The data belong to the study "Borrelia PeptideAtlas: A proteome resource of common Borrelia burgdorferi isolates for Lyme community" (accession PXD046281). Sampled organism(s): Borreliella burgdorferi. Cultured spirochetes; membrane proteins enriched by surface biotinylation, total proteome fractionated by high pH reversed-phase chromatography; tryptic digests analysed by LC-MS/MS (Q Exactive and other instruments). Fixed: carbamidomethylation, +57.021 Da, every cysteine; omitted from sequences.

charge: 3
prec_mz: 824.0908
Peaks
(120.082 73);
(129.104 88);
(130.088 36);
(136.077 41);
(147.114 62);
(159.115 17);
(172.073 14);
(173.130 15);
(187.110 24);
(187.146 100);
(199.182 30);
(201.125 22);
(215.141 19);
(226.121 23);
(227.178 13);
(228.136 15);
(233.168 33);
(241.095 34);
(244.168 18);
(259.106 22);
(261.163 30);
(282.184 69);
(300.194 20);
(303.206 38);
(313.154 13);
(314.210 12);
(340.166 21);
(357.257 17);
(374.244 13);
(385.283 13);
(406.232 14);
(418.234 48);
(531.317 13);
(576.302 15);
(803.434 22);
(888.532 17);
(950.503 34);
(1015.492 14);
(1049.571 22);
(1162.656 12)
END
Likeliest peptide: no reliable match
Precursor neutral mass: 2469.251 Da